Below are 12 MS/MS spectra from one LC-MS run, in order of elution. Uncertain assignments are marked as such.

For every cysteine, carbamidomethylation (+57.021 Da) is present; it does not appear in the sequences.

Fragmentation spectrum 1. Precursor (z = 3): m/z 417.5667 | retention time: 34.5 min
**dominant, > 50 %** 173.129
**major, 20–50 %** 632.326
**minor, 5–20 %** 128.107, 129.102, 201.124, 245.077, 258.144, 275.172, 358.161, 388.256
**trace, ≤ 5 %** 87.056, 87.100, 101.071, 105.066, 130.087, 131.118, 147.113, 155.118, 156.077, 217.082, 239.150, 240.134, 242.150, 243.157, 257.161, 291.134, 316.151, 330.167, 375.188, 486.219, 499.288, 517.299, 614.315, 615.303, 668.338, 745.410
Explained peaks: 156.077 y(1), 668.338 y(7), 87.056 N immonium
Best candidate: LNNLKPAVGSTH
Match probability: 40%
Lower-ranked matches: none in contention
Measured neutral mass: 1249.678 Da

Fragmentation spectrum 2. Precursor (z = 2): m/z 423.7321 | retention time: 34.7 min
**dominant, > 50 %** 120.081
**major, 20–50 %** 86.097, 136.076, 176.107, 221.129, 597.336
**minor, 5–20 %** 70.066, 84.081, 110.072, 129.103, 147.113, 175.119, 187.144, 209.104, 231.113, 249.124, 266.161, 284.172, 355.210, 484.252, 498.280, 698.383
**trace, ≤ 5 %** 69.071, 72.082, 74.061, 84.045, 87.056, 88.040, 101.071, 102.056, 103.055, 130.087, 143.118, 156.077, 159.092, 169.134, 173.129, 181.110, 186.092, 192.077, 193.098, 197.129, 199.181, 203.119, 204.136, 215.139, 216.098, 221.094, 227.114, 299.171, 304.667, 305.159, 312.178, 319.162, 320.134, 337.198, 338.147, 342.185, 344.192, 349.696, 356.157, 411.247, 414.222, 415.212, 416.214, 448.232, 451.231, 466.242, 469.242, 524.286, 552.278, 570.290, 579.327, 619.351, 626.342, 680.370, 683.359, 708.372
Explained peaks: 147.113 y(1), 284.172 y(2), 355.210 y(3), 484.252 y(4), 597.336 y(5), 299.171 y(5)++, 698.383 y(6), 349.696 y(6)++, 249.124 b(2), 129.103 y(1)-H2O, 130.087 y(1)-NH3, 266.161 y(2)-H2O, 337.198 y(3)-H2O, 466.242 y(4)-H2O, 579.327 y(5)-H2O, 680.370 y(6)-H2O, 231.113 b(2)-H2O, 221.129 a(2), 414.222 precursor-H2O++, 181.110 int(AH-CO), 187.144 int(TI-CO), 197.129 int(TI-H2O), 209.104 int(AH), 215.139 int(TI), 320.134 int(EAH-H2O), 338.147 int(EAH), 451.231 int(IEAH), 74.061 T immonium, 84.045 E-H2O immonium, 84.081 K-NH3 immonium, 86.097 L/I immonium, 102.056 E immonium, 110.072 H immonium, 120.081 F immonium
Best candidate: FTIEAHK selected as M+1
Match probability: 99%
Lower-ranked matches: none in contention
Modifications: none | Formula: C39H60N10O11 | Theoretical neutral mass: 844.4443 Da | Backbone bonds with an ion: 6 of 6 | Measured neutral mass: 845.450 Da (M+1 peak)

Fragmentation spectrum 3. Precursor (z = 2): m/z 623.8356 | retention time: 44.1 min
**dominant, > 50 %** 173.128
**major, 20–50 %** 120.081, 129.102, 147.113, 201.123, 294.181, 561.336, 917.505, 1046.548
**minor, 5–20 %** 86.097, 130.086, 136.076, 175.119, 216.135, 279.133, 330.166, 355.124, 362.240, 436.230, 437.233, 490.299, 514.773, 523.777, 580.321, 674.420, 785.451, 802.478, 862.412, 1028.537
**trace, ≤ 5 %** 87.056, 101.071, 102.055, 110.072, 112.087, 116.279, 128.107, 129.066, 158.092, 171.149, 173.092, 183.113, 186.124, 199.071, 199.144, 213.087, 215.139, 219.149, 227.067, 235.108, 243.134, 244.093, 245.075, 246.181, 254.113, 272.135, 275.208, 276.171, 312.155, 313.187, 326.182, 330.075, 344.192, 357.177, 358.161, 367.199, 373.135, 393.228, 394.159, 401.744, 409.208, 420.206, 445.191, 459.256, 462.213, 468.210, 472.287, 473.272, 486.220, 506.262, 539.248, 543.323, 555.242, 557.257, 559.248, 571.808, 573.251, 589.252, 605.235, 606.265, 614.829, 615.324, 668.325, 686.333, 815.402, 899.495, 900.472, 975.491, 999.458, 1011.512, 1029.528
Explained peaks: 147.113 y(1), 275.208 y(2), 362.240 y(3), 490.299 y(4), 561.336 y(5), 674.420 y(6), 802.478 y(7), 401.744 y(7)++, 917.505 y(8), 459.256 y(8)++, 1046.548 y(9), 523.777 y(9)++, 580.321 y(10)++, 201.123 b(2), 330.166 b(3), 445.191 b(4), 573.251 b(5), 686.333 b(6), 129.102 y(1)-H2O, 130.086 y(1)-NH3, 472.287 y(4)-H2O, 473.272 y(4)-NH3, 543.323 y(5)-H2O, 785.451 y(7)-NH3, 393.228 y(7)-NH3++, 899.495 y(8)-H2O, 900.472 y(8)-NH3, 1028.537 y(9)-H2O, 1029.528 y(9)-NH3, 514.773 y(9)-H2O++, 571.808 y(10)-NH3++, 183.113 b(2)-H2O, 312.155 b(3)-H2O, 555.242 b(5)-H2O, 668.325 b(6)-H2O, 173.128 a(2), 614.829 precursor-H2O++, 615.324 precursor-NH3++, 215.139 int(LE-CO), 216.135 int(SK), 227.067 int(ED-H2O), 243.134 int(LE), 244.093 int(DQ), 245.075 int(ED), 313.187 int(QLA), 326.182 int(QSK-H2O), 344.192 int(QSK), 355.124 int(EDQ-H2O), 357.177 int(DQL), 358.161 int(LED), 373.135 int(EDQ), 486.220 int(LEDQ), 86.097 L/I immonium, 101.071 Q immonium, 102.055 E immonium
Best candidate: SLEDQLAQSKK
Match probability: 99%
Lower-ranked matches: none in contention
Modifications: none | Formula: C52H91N15O20 | Theoretical neutral mass: 1245.6565 Da | Precursor error: +0.1 ppm | Backbone bonds with an ion: 10 of 10 | Measured neutral mass: 1245.657 Da | Specificity: one end was not made by the enzyme

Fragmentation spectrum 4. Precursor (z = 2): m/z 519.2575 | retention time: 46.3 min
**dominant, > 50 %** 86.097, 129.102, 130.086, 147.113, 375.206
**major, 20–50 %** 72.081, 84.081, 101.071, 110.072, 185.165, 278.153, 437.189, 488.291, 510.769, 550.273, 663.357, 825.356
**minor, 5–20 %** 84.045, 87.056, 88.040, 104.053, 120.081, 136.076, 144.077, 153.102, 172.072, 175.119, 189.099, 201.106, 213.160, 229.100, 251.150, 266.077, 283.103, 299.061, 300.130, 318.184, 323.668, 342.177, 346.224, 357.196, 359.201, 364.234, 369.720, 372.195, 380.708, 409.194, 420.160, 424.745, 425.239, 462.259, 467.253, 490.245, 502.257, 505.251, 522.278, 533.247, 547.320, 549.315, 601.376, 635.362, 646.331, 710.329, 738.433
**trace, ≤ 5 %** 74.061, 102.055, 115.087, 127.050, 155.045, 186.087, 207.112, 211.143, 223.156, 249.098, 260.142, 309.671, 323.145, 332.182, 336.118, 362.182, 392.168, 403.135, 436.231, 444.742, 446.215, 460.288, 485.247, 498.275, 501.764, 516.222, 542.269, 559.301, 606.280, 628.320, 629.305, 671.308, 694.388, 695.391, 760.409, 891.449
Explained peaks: 175.119 y(1), 359.201 y(3), 490.245 y(4), 710.329 y(6), 825.356 y(7), 213.160 b(2), 342.177 y(3)-NH3, 185.165 a(2), 72.081 V immonium, 86.097 L/I immonium, 104.053 M immonium, 136.076 Y immonium
Best candidate: VIN(+0.98)GYMPSR
Match probability: 55%
Lower-ranked matches: none in contention
Measured neutral mass: 1036.500 Da

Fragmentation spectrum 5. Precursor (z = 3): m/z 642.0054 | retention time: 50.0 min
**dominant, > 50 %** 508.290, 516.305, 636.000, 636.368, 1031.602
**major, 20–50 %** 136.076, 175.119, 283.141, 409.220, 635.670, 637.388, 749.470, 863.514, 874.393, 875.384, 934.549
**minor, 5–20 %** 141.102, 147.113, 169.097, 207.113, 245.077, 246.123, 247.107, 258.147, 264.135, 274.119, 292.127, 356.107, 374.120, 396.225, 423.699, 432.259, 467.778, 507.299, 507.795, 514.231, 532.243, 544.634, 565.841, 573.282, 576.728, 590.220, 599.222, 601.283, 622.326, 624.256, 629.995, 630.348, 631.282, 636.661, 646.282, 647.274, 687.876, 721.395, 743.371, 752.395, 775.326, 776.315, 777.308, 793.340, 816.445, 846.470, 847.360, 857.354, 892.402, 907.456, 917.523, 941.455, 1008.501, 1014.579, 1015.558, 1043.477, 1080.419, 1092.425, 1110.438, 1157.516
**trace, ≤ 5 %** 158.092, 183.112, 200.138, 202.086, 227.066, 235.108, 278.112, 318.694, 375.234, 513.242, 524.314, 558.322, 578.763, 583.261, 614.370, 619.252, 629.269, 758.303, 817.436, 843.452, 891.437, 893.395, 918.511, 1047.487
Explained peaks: 175.119 y(1), 409.220 y(3), 508.290 y(4), 318.694 y(5)++, 749.470 y(6), 375.234 y(6)++, 863.514 y(7), 432.259 y(7)++, 934.549 y(8), 467.778 y(8)++, 1031.602 y(9), 516.305 y(9)++, 565.841 y(10)++, 687.876 y(12)++, 752.395 y(13)++, 816.445 y(14)++, 544.634 y(14)+++, 292.127 b(2), 793.340 b(6), 892.402 b(7), 158.092 y(1)-NH3, 917.523 y(8)-NH3, 1014.579 y(9)-NH3, 507.795 y(9)-NH3++, 274.119 b(2)-H2O, 532.243 b(4)-NH3, 646.282 b(5)-H2O, 647.274 b(5)-NH3, 775.326 b(6)-H2O, 776.315 b(6)-NH3, 874.393 b(7)-H2O, 875.384 b(7)-NH3, 1043.477 b(9)-NH3, 1157.516 b(10)-NH3, 578.763 b(10)-H2O++, 264.135 a(2), 635.670 precursor-H2O+++, 636.000 precursor-NH3+++, 141.102 int(PA-CO), 169.097 int(PA), 207.113 int(YA-CO), 227.066 int(ED-H2O), 235.108 int(YA), 245.077 int(ED), 258.147 int(KE), 283.141 int(PAN), 374.120 int(EDE), 396.225 int(PANL), 136.076 Y immonium
Best candidate: QYKEDEVPANLKVYAR selected as M+1
Match probability: 99%
Lower-ranked matches: none in contention
Modifications: none | Formula: C86H135N23O27 | Theoretical neutral mass: 1921.9898 Da | Backbone bonds with an ion: 12 of 15 | Measured neutral mass: 1922.994 Da (M+1 peak)

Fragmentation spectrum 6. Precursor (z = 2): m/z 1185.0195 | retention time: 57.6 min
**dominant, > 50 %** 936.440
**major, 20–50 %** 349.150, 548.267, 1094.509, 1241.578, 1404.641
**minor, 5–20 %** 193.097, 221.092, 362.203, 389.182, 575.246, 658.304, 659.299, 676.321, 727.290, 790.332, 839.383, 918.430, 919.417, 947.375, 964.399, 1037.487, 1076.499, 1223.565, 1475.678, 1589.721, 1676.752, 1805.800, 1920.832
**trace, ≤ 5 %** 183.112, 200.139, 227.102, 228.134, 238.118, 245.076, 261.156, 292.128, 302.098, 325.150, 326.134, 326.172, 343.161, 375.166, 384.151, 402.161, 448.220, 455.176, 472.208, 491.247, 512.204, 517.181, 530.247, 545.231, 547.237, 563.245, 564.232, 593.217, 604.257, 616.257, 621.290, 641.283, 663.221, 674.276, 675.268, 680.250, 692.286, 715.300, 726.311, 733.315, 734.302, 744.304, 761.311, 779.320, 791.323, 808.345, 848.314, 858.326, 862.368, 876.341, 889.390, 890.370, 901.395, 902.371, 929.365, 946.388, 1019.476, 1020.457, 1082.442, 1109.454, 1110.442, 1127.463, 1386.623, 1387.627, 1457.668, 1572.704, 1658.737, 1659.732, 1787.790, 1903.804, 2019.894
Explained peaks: 261.156 y(2), 362.203 y(3), 491.247 y(4), 548.267 y(5), 676.321 y(6), 839.383 y(7), 936.440 y(8), 1037.487 y(9), 1094.509 y(10), 1241.578 y(11), 621.290 y(11)++, 1404.641 y(12), 1475.678 y(13), 1589.721 y(14), 1676.752 y(15), 1805.800 y(16), 1920.832 y(17), 2019.894 y(18), 221.092 b(2), 349.150 b(3), 448.220 b(4), 563.245 b(5), 692.286 b(6), 779.320 b(7), 964.399 b(9), 1127.463 b(10), 659.299 y(6)-NH3, 918.430 y(8)-H2O, 919.417 y(8)-NH3, 1019.476 y(9)-H2O, 1020.457 y(9)-NH3, 1076.499 y(10)-H2O, 1223.565 y(11)-H2O, 1386.623 y(12)-H2O, 1457.668 y(13)-H2O, 1572.704 y(14)-NH3, 1658.737 y(15)-H2O, 1659.732 y(15)-NH3, 1787.790 y(16)-H2O, 1903.804 y(17)-NH3, 545.231 b(5)-H2O, 674.276 b(6)-H2O, 675.268 b(6)-NH3, 761.311 b(7)-H2O, 876.341 b(8)-NH3, 946.388 b(9)-H2O, 947.375 b(9)-NH3, 1109.454 b(10)-H2O, 1110.442 b(10)-NH3, 193.097 a(2), 200.139 int(QV-CO), 228.134 int(QV), 245.076 int(DE), 292.128 int(YQ), 343.161 int(QVD), 389.182 int(PYQ), 402.161 int(ESNA), 575.246 int(PYQGE), 1387.627 y(12)-H2O 13C
Best candidate: GYQVDESNAYFGTPYQGETNK selected as M+1
Match probability: 99%
Lower-ranked matches: none in contention
Modifications: none | Formula: C104H146N26O38 | Theoretical neutral mass: 2367.0291 Da | Backbone bonds with an ion: 18 of 20 | Measured neutral mass: 2368.024 Da (M+1 peak)

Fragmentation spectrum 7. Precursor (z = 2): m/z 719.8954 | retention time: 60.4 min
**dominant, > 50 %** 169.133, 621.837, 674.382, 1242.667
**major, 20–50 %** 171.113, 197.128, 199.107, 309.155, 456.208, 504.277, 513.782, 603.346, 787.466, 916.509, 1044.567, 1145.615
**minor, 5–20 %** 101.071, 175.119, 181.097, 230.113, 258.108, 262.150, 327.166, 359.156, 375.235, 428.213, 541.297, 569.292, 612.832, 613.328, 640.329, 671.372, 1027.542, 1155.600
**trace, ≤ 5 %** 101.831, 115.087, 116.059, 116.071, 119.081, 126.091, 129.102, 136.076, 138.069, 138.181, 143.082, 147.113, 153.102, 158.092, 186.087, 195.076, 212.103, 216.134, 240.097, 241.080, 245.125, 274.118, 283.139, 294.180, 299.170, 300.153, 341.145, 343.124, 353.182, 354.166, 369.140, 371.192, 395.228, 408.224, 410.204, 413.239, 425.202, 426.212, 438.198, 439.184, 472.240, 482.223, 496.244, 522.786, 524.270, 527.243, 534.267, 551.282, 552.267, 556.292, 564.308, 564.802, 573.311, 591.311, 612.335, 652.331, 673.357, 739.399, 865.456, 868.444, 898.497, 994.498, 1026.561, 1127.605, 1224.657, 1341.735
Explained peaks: 175.119 y(1), 262.150 y(2), 375.235 y(3), 504.277 y(4), 603.346 y(5), 674.382 y(6), 787.466 y(7), 916.509 y(8), 1044.567 y(9), 522.786 y(9)++, 1145.615 y(10), 573.311 y(10)++, 1242.667 y(11), 621.837 y(11)++, 1341.735 y(12), 671.372 y(12)++, 197.128 b(2), 294.180 b(3), 395.228 b(4), 652.331 b(6), 158.092 y(1)-NH3, 245.125 y(2)-NH3, 898.497 y(8)-H2O, 1026.561 y(9)-H2O, 1027.542 y(9)-NH3, 513.782 y(9)-H2O++, 1127.605 y(10)-H2O, 564.308 y(10)-H2O++, 564.802 y(10)-NH3++, 1224.657 y(11)-H2O, 612.832 y(11)-H2O++, 613.328 y(11)-NH3++, 169.133 a(2), 171.113 int(AV), 181.097 int(PT-H2O), 199.107 int(PT), 212.103 int(TQ-H2O), 230.113 int(TQ), 240.097 int(QE-H2O), 258.108 int(QE), 300.153 int(AVE), 309.155 int(PTQ-H2O), 327.166 int(PTQ), 341.145 int(TQE-H2O), 353.182 int(QEI-H2O), 359.156 int(TQE), 371.192 int(QEI), 413.239 int(EIAV), 456.208 int(PTQE), 472.240 int(TQEI), 569.292 int(PTQEI), 640.329 int(PTQEIA), 101.071 Q immonium
Best candidate: PVPTQEIAVEISR
Match probability: 90%
Lower-ranked matches: none in contention
Modifications: none | Formula: C63H107N17O21 | Theoretical neutral mass: 1437.7827 Da | Precursor error: -4.5 ppm | Backbone bonds with an ion: 12 of 12 | Measured neutral mass: 1437.776 Da

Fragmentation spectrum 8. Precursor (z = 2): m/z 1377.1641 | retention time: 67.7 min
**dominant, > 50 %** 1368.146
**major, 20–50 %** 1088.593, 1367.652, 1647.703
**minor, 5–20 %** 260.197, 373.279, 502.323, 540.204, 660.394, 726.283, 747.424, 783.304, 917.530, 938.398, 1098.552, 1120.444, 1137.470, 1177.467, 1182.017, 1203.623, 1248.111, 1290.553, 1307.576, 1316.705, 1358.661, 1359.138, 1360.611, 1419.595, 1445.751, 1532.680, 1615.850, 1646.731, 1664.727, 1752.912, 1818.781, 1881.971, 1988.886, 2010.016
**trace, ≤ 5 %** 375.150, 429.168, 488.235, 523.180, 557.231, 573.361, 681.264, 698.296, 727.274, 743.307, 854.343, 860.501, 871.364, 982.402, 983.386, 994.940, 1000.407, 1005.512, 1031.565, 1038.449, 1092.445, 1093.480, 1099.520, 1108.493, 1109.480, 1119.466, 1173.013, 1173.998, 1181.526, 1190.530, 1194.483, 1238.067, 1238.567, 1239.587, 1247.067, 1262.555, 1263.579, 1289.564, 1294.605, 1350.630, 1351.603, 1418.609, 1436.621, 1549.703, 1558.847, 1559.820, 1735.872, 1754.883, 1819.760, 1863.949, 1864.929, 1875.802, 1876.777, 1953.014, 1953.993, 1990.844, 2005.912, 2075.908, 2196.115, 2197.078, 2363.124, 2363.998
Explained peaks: 260.197 y(2), 373.279 y(3), 502.323 y(4), 573.361 y(5), 660.394 y(6), 747.424 y(7), 860.501 y(8), 917.530 y(9), 1031.565 y(10), 1088.593 y(11), 1203.623 y(12), 1316.705 y(13), 1445.751 y(14), 1558.847 y(15), 1615.850 y(16), 1752.912 y(17), 1881.971 y(18), 1953.014 y(19), 2010.016 y(20), 1005.512 y(20)++, 2196.115 y(21), 1098.552 y(21)++, 1248.111 y(24)++, 429.168 b(4), 557.231 b(5), 743.307 b(6), 871.364 b(8), 1000.407 b(9), 1137.470 b(10), 1194.483 b(11), 1307.576 b(12), 1436.621 b(13), 1549.703 b(14), 1664.727 b(15), 2005.912 b(19), 1190.530 b(23)++, 1247.067 b(24)++, 1735.872 y(17)-NH3, 1863.949 y(18)-H2O, 1864.929 y(18)-NH3, 1239.587 y(24)-NH3++, 540.204 b(5)-NH3, 726.283 b(6)-NH3, 783.304 b(7)-NH3, 854.343 b(8)-NH3, 982.402 b(9)-H2O, 983.386 b(9)-NH3, 1119.466 b(10)-H2O, 1120.444 b(10)-NH3, 1177.467 b(11)-NH3, 1289.564 b(12)-H2O, 1290.553 b(12)-NH3, 1418.609 b(13)-H2O, 1419.595 b(13)-NH3, 1532.680 b(14)-NH3, 1646.731 b(15)-H2O, 1647.703 b(15)-NH3, 1818.781 b(17)-NH3, 1875.802 b(18)-NH3, 938.398 b(18)-NH3++, 1988.886 b(19)-NH3, 994.940 b(19)-NH3++, 2075.908 b(20)-NH3, 1038.449 b(20)-NH3++, 1181.526 b(23)-H2O++, 1182.017 b(23)-NH3++, 1238.067 b(24)-H2O++, 1238.567 b(24)-NH3++, 1294.605 b(25)-H2O++, 1109.480 a(10), 1367.652 precursor-H2O++, 1368.146 precursor-NH3++, 375.150 int(SSAE)
Best candidate: QEGNQWGAEHGIEIDGNGISSAEILK selected as M+1
Match probability: 99%
Lower-ranked matches: none in contention
Modifications: none | Formula: C117H182N34O43 | Theoretical neutral mass: 2751.3100 Da | Backbone bonds with an ion: 22 of 25 | Measured neutral mass: 2752.314 Da (M+1 peak)

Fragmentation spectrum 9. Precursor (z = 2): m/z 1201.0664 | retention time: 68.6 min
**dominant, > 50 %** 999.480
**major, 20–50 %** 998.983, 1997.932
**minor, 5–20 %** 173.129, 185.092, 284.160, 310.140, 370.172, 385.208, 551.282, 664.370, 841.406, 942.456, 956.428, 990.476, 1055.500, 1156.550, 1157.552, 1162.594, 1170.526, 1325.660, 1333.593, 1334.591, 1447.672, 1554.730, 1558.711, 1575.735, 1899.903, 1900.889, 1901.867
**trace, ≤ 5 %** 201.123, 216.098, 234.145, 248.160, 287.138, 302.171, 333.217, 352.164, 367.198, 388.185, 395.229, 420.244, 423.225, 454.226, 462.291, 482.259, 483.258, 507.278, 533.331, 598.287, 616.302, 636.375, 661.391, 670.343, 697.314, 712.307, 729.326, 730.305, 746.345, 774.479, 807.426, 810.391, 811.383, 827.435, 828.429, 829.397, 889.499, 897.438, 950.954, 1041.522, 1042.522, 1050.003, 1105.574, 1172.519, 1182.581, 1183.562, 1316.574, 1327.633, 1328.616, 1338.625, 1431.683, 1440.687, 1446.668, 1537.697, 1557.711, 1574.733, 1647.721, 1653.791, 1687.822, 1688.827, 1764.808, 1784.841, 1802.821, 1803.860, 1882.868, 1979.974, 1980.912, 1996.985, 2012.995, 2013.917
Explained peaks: 248.160 y(2), 462.291 y(4), 533.331 y(5), 661.391 y(6), 774.479 y(7), 889.499 y(8), 1105.574 y(10), 1162.594 y(11), 1325.660 y(12), 1440.687 y(13), 1554.730 y(14), 1653.791 y(15), 1784.841 y(16), 216.098 b(2), 287.138 b(3), 388.185 b(4), 616.302 b(6), 1537.697 y(14)-NH3, 1882.868 y(17)-NH3, 370.172 b(4)-H2O, 483.258 b(5)-H2O, 598.287 b(6)-H2O, 729.326 b(7)-H2O, 730.305 b(7)-NH3
Best candidate: NTATIDMVNDYGSEDLQATLTK selected as M+1
Match probability: 99%
Lower-ranked matches: none in contention
Modifications: none | Formula: C100H162N26O40S | Theoretical neutral mass: 2399.1162 Da | Backbone bonds with an ion: 16 of 21 | Measured neutral mass: 2400.118 Da (M+1 peak)

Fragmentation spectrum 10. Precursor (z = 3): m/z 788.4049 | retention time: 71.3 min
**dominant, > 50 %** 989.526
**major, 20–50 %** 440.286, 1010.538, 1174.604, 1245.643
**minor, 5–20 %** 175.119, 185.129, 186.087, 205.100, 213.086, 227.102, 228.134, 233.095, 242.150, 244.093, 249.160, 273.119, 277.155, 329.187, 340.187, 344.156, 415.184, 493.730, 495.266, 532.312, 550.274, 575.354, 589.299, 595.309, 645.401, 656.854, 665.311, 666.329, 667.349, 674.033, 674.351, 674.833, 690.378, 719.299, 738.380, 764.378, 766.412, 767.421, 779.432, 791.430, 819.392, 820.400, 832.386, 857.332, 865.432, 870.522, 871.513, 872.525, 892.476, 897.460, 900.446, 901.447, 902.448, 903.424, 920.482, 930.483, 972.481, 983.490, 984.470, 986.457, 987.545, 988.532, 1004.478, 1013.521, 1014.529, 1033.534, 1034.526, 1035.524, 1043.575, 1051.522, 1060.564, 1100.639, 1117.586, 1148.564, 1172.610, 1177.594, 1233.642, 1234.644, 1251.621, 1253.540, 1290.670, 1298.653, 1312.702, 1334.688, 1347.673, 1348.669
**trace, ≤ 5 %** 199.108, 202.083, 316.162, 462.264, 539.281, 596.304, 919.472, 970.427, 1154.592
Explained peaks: 175.119 y(1), 462.264 y(4), 575.354 y(5), 690.378 y(6), 791.430 y(7), 892.476 y(8), 989.526 y(9), 495.266 y(9)++, 1060.564 y(10), 1117.586 y(11), 1174.604 y(12), 1245.643 y(13), 233.095 b(2), 719.299 b(7), 832.386 b(8), 903.424 b(9), 1004.478 b(10), 986.457 b(10)-H2O, 205.100 a(2), 186.087 int(AGG), 242.150 int(LAG), 415.184 int(PTTD)
Best candidate: TMESAQALATLAGGAPTTDITSVR selected as M+1
Match probability: 99%
Lower-ranked matches: none in contention
Modifications: none | Formula: C98H168N28O37S | Theoretical neutral mass: 2361.1846 Da | Backbone bonds with an ion: 16 of 23 | Measured neutral mass: 2362.193 Da (M+1 peak)

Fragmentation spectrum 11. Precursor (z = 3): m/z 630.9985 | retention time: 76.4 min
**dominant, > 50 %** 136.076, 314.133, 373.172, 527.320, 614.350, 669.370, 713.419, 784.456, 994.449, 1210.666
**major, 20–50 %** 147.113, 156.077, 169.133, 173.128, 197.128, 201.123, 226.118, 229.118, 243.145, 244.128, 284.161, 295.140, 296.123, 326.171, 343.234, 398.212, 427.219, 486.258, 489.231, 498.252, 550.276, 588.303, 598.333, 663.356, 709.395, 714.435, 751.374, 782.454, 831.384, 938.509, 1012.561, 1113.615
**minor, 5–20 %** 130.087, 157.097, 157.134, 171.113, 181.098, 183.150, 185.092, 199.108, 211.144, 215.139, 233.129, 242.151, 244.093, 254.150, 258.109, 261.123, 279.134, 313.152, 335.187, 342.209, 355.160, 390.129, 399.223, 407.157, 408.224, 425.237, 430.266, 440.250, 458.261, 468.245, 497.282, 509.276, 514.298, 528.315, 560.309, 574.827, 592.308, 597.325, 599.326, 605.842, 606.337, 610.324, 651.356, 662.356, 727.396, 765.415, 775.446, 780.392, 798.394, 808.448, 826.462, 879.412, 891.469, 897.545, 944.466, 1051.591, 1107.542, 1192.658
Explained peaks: 156.077 y(1), 398.212 y(3), 497.282 y(4), 598.333 y(5), 669.370 y(6), 335.187 y(6)++, 782.454 y(7), 651.356 y(11)++, 765.415 y(13)++, 261.123 b(2), 489.231 b(4), 588.303 b(5), 751.374 b(6), 879.412 b(7), 994.449 b(8), 1107.542 b(9), 233.129 a(2), 560.309 a(5), 326.171 int(PVE), 407.157 int(YQD), 425.237 int(PVEV), 136.076 Y immonium
Best candidate: YPVEVYQDILATVNKH selected as M+2
Match probability: 99%
Lower-ranked matches: none in contention
Modifications: none | Formula: C87H133N21O26 | Theoretical neutral mass: 1887.9731 Da | Backbone bonds with an ion: 13 of 15 | Measured neutral mass: 1889.974 Da (M+2 peak)

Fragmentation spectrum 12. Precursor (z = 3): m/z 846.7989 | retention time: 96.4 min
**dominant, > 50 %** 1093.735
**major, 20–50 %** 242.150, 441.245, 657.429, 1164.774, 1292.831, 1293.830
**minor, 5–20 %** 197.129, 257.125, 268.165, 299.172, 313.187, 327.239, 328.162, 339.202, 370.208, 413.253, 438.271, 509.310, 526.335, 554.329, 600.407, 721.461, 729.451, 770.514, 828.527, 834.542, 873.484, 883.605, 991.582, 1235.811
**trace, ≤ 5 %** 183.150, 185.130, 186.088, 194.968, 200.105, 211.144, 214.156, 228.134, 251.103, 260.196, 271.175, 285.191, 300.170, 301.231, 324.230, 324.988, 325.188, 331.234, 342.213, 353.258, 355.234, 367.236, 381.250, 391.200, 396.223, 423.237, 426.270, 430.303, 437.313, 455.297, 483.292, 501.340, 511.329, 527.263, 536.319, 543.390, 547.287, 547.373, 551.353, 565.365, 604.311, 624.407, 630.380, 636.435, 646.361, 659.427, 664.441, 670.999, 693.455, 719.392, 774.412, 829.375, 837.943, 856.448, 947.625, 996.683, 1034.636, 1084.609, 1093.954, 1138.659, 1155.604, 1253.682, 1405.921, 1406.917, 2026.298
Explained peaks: 260.196 y(2), 331.234 y(3), 501.340 y(5), 630.380 y(6), 729.451 y(7), 828.527 y(8), 991.582 y(9), 1138.659 y(10), 547.287 b(5), 774.412 b(7), 873.484 b(8), 856.448 b(8)-NH3
Best candidate: VGINYINVPIMANFYVVEGLALK selected as M+1
Match probability: 65%
Lower-ranked matches: VGINYINVPIMAN(+0.98)FYVVEGLALK (confidence 20%)
Either deamidation, or the instrument picked a heavier isotope.
Measured neutral mass: 2537.375 Da (M+1 peak)

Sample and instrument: Sampled organism(s): Segatella baroniae B14. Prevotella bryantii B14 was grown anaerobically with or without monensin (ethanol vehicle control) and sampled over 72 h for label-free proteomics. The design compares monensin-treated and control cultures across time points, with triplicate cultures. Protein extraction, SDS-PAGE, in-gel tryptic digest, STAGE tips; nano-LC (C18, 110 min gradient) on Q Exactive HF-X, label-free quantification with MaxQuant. Conditions of this sample: strain: B14; material: cells; medium: M2-B. The proteins had been digested by trypsin. Fragmented using HCD.